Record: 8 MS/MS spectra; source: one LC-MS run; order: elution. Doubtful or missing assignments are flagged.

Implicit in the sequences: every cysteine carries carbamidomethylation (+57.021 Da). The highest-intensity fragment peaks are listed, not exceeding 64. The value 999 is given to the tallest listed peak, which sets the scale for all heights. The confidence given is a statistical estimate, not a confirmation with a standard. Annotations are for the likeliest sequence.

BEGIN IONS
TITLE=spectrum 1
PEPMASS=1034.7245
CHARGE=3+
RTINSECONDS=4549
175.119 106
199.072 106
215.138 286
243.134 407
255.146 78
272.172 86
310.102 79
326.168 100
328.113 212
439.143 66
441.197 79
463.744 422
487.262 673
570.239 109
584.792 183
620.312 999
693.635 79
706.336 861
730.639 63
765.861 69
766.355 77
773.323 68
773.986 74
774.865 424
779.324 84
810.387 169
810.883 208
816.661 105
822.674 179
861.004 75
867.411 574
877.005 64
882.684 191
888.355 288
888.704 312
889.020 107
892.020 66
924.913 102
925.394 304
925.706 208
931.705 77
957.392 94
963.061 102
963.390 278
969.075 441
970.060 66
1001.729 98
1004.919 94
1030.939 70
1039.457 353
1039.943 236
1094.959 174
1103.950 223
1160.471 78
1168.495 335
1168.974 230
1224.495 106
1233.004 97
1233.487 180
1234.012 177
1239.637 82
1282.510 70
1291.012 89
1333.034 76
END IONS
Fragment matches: 175.119 -> y1 +R, 272.172 -> y2 +P, 487.262 -> y4 +SQ, 463.744 -> y8(2+), 584.792 -> y10(2+) +NQ, 620.312 -> y11(2+) +A, 706.336 -> y13(2+) +GD, 774.865 -> y14(2+) +H, 810.387 -> y15(2+) +A, 867.411 -> y16(2+) +N, 924.913 -> y17(2+) +D, 243.134 -> b2 +IE, 255.146 -> y2-17, 765.861 -> y14-18(2+), 766.355 -> y14-17(2+), 1039.457 -> y19-98(2+), 1168.495 -> y21-98(2+), 1233.004 -> y22-98(2+), 326.168 -> b3-98, 441.197 -> b4-98, 570.239 -> b5-98, 215.138 -> a2, 1001.729 -> precursor-98(3+), 810.883 -> y15(2+)+i
Candidates, best first:
- IET[+79.9663]DEEES[+79.9663]CDNAHGDANQPARDSQPR selected as M+1, probability 99%
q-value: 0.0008
Observed mass: 3101.152 Da (M+1 peak)

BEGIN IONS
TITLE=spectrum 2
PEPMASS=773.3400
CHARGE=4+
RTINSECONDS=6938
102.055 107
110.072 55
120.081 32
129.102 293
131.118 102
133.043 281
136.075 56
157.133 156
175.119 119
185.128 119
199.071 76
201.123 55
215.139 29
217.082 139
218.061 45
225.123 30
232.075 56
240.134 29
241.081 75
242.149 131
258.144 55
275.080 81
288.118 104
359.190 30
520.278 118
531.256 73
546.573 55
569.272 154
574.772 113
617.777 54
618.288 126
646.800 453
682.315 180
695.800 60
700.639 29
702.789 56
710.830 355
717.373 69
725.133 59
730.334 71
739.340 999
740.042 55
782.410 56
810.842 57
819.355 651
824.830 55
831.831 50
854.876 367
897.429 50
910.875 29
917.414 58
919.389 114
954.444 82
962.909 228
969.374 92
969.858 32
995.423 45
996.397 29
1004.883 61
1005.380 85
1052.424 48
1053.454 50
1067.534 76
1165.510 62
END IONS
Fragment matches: 175.119 -> y1 +R, 717.373 -> y8, 359.190 -> y8(2+), 531.256 -> y12(2+), 574.772 -> y13(2+) +S, 618.288 -> y14(2+) +S, 646.800 -> y15(2+) +G, 682.315 -> y16(2+) +A, 710.830 -> y17(2+) +G, 739.340 -> y18(2+) +G, 819.355 -> y19(2+) +C, 546.573 -> y19(3+), 854.876 -> y20(2+) +A, 919.389 -> y21(2+) +E, 962.909 -> y22(2+) +S, 242.149 -> b2 +LQ, 995.423 -> b8, 1165.510 -> b10 +GL, 730.334 -> y18-18(2+), 810.842 -> y19-17(2+), 910.875 -> y21-17(2+), 225.123 -> b2-17, 782.410 -> b7-98, 1067.534 -> b10-98, 617.777 -> b11-18(2+), 199.071 -> internal SE-18, 201.123 -> internal SL, 217.082 -> internal SE, 218.061 -> internal CG, 232.075 -> internal AC, 240.134 -> internal GLS-18, 258.144 -> internal GLS, 275.080 -> internal CGG, 288.118 -> internal SEA, 102.055 -> imm. E, 133.043 -> imm. C(cam)
Candidates, best first:
- LQDS[+79.9663]RSLDGLSEACGGAGSSGSAESGAGGGRR selected as M+1, probability 50%
- LQDSRS[+79.9663]LDGLSEACGGAGSSGSAESGAGGGRR selected as M+1, probability 45%
The site of the modification is ambiguous.
Observed mass: 3089.331 Da (M+1 peak)

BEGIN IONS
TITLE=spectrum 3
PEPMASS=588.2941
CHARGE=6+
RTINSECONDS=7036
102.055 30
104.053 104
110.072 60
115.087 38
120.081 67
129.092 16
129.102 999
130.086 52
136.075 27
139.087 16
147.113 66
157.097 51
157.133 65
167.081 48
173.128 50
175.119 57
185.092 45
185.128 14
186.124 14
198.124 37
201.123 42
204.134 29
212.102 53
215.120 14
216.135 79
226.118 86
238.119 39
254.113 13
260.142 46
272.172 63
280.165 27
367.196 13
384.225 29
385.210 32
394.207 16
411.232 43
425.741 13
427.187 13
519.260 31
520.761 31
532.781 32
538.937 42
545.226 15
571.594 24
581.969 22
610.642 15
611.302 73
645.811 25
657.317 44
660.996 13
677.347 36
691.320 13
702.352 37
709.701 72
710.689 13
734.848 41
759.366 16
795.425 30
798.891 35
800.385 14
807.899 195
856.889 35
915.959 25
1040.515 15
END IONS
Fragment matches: 147.113 -> y1 +K, 657.317 -> y7, 519.260 -> y10(2+) +HSR, 611.302 -> y12(2+) +PS, 856.889 -> y16(2+), 571.594 -> y16(3+), 260.142 -> b2 +MK, 129.102 -> y1-18, 130.086 -> y1-17, 645.811 -> y13-98(2+), 702.352 -> y14-98(2+), 759.366 -> y15-98(2+), 807.899 -> y16-98(2+), 212.102 -> internal PGG, 385.210 -> internal PSSL, 411.232 -> internal KPQG, 104.053 -> imm. M, 110.072 -> imm. H
Candidates, best first:
- MKPQGKPSSLMNPSLSKPNIS[+79.9663]PSHSRPPGGSDK selected as M+1, probability 85%
- none of these, probability 15%
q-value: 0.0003
Observed mass: 3523.721 Da (M+1 peak)

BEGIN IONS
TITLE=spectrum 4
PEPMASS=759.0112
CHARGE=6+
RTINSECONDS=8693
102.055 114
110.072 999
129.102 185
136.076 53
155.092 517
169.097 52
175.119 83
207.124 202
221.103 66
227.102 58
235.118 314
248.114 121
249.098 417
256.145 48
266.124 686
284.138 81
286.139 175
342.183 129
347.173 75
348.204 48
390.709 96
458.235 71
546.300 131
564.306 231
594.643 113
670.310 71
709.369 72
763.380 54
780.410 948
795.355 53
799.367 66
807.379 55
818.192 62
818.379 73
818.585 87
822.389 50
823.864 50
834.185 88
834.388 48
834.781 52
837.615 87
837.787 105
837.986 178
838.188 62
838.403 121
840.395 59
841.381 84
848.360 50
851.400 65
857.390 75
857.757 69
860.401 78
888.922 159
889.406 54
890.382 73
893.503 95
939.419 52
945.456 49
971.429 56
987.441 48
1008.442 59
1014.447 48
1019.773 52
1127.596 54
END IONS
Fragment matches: 175.119 -> y1 +R, 546.300 -> y5, 342.183 -> y6(2+) +H, 780.410 -> y7 +P, 390.709 -> y7(2+), 893.503 -> y8 +L, 1127.596 -> y10 +PH, 564.306 -> y10(2+), 851.400 -> y15(2+), 266.124 -> b2 +HQ, 840.395 -> b13(2+), 763.380 -> y7-17, 799.367 -> y14-17(2+), 1008.442 -> y18-17(2+), 248.114 -> b2-18, 249.098 -> b2-17, 971.429 -> b15-18(2+), 207.124 -> internal PH-28, 227.102 -> internal PE, 235.118 -> internal PH, 256.145 -> internal PW-28, 284.138 -> internal PW, 348.204 -> internal PHL, 102.055 -> imm. E, 110.072 -> imm. H
Candidates, best first:
- HQPWQS[+79.9663]PERPLSRLS[+79.9663]PERSSDSESNEN[+0.9840]EPHLPHGVSQR selected as M+1, probability 15%
- HQPWQS[+79.9663]PERPLSRLS[+79.9663]PERSSDSESNENEPHLPHGVSQR selected as M+2, probability 15%
- HQPWQS[+79.9663]PERPLSRLS[+79.9663]PERSSDSESN[+0.9840]ENEPHLPHGVSQR selected as M+1, probability 10%
- none of these, probability 60%
The extra dalton could be deamidation or an isotope peak.
Observed mass: 4548.024 Da (M+1 peak)

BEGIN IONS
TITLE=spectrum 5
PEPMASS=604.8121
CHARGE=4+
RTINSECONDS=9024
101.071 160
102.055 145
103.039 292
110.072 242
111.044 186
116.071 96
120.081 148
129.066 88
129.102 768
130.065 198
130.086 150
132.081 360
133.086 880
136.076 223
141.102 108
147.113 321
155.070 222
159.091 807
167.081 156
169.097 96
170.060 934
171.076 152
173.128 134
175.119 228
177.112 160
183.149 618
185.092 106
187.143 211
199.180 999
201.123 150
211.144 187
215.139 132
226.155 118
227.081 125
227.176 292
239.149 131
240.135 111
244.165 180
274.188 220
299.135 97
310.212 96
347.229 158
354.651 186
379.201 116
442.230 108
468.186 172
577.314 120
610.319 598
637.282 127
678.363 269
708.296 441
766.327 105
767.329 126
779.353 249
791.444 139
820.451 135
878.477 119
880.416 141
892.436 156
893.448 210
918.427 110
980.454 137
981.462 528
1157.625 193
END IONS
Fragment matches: 147.113 -> y1 +K, 347.229 -> y3 +SL, 577.314 -> y5 +TE, 678.363 -> y6 +T, 791.444 -> y7 +I, 878.477 -> y8 +S, 129.102 -> y1-18, 130.086 -> y1-17, 1157.625 -> y11-98, 820.451 -> b16-98(2+), 101.071 -> imm. Q, 102.055 -> imm. E, 159.091 -> imm. W
Candidates, best first:
- WGASTATTQKKPS[+79.9663]ISITTESLK selected as M+1, probability 60%
- WGAS[+79.9663]TATTQKKPSISITTESLK selected as M+1, probability 10%
- WGASTAT[+79.9663]TQKKPSISITTESLK selected as M+1, probability 5%
- WGAST[+79.9663]ATTQKKPSISITTESLK selected as M+1, probability 5%
- none of these, probability 20%
The site of the modification is ambiguous.
Observed mass: 2415.219 Da (M+1 peak)

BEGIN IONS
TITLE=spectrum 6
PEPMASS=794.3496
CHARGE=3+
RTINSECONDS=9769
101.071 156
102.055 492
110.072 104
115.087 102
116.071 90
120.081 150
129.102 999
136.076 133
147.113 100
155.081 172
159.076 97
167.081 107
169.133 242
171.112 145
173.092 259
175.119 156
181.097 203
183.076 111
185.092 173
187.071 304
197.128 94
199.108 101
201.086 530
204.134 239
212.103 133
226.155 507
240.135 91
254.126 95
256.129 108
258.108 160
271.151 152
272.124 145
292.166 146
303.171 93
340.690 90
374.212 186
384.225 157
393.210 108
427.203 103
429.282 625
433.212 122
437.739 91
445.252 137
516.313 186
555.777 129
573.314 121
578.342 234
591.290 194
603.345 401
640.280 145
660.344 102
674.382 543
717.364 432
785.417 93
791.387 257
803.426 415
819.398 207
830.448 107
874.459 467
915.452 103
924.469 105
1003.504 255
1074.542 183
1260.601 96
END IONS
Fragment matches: 147.113 -> y1 +K, 204.134 -> y2 +G, 429.282 -> y4 +PK, 516.313 -> y5 +S, 603.345 -> y6 +S, 674.382 -> y7 +A, 803.426 -> y8 +E, 874.459 -> y9 +A, 437.739 -> y9(2+), 1003.504 -> y10 +E, 1074.542 -> y11 +A, 1260.601 -> y13 +GE, 129.102 -> y1-18, 785.417 -> y8-18, 393.210 -> y8-18(2+), 640.280 -> b13-98(2+), 258.108 -> internal GEA, 272.124 -> internal AEA, 102.055 -> imm. E
Candidates, best first:
- SSKAS[+79.9663]LGS[+79.9663]LEGEAEAEASSPKGK selected as M+1, probability 25%
- SS[+79.9663]KAS[+79.9663]LGSLEGEAEAEASSPKGK selected as M+1, probability 25%
- S[+79.9663]SKAS[+79.9663]LGSLEGEAEAEASSPKGK selected as M+1, probability 20%
- S[+79.9663]S[+79.9663]KASLGSLEGEAEAEASSPKGK selected as M+1, probability 10%
- none of these, probability 20%
The site of the modification is ambiguous.
Observed mass: 2380.027 Da (M+1 peak)

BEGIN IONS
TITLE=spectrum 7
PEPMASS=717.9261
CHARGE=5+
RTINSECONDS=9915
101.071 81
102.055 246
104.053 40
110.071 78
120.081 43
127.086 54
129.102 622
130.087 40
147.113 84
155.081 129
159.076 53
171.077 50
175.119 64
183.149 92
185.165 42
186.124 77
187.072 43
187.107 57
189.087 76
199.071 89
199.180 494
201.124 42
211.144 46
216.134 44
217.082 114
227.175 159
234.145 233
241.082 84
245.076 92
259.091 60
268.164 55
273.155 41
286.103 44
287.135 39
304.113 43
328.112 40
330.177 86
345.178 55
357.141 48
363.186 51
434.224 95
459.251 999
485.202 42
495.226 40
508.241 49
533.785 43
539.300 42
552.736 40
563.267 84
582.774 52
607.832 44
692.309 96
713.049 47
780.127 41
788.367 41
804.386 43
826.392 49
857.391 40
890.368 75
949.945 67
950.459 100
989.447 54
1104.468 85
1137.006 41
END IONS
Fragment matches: 147.113 -> y1 +K, 234.145 -> y2 +S, 363.186 -> y3 +E, 434.224 -> y4 +A, 563.267 -> y5 +E, 692.309 -> y6 +E, 227.175 -> b2 +LL, 129.102 -> y1-18, 130.087 -> y1-17, 216.134 -> y2-18, 345.178 -> y3-18, 890.368 -> y8-98, 989.447 -> y9-98, 495.226 -> y9-98(2+), 1104.468 -> y10-98, 552.736 -> y10-98(2+), 199.180 -> a2, 286.103 -> internal SES-18, 287.135 -> internal SAQ, 304.113 -> internal SES, 101.071 -> imm. Q, 102.055 -> imm. E
Candidates, best first:
- LLSESAQPLKKVEEEQEADEEDVS[+79.9663]EEEAESK selected as M+1, probability 90%
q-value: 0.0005
Observed mass: 3584.594 Da (M+1 peak)

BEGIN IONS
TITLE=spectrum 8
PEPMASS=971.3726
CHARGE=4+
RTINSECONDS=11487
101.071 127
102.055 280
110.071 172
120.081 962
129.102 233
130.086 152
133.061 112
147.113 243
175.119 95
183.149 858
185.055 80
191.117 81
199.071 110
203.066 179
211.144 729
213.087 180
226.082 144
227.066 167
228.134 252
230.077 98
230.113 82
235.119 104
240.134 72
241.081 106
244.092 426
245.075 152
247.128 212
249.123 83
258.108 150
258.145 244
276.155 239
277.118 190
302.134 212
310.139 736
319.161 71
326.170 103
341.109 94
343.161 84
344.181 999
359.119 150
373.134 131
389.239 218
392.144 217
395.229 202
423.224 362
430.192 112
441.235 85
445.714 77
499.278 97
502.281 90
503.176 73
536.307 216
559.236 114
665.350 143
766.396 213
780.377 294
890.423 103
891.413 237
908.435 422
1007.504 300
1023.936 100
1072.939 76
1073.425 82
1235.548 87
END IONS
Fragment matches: 147.113 -> y1 +K, 276.155 -> y2 +E, 389.239 -> y3 +L, 536.307 -> y4 +F, 665.350 -> y5 +E, 780.377 -> y6 +D, 908.435 -> y7 +Q, 1007.504 -> y8 +V, 203.066 -> b2 +SD, 302.134 -> b3 +V, 430.192 -> b4 +Q, 559.236 -> b5 +E, 129.102 -> y1-18, 130.086 -> y1-17, 258.145 -> y2-18, 890.423 -> y7-18, 891.413 -> y7-17, 445.714 -> y7-18(2+), 185.055 -> b2-18, 230.113 -> internal SAA, 341.109 -> internal EDN-18, 343.161 -> internal DVQ, 359.119 -> internal EDN, 373.134 -> internal QDE, 392.144 -> internal FED, 101.071 -> imm. Q, 102.055 -> imm. E, 120.081 -> imm. F
Candidates, best first:
- SDVQEES[+79.9663]EGS[+79.9663]DTDDNKDSAAFEDNEVQDEFLEK selected as M+1, probability 25%
- SDVQEES[+79.9663]EGSDTDDNKDS[+79.9663]AAFEDNEVQDEFLEK selected as M+1, probability 20%
- SDVQEESEGS[+79.9663]DTDDNKDS[+79.9663]AAFEDNEVQDEFLEK selected as M+1, probability 15%
- SDVQEES[+79.9663]EGSDT[+79.9663]DDNKDSAAFEDNEVQDEFLEK selected as M+1, probability 15%
- none of these, probability 25%
The site of the modification is ambiguous.
Observed mass: 3881.461 Da (M+1 peak)

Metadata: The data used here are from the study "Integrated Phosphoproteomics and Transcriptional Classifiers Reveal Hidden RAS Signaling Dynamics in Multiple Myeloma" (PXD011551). The sample is from Homo sapiens. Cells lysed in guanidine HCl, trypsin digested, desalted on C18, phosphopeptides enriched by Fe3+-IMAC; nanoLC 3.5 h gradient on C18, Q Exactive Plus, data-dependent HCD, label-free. The sample: health: multiple myeloma; strain: AMO-1; extract: phosphopeptide enrichment (Fe3+-IMAC). Digestion: trypsin. Acquisition: HCD on Q Exactive Plus.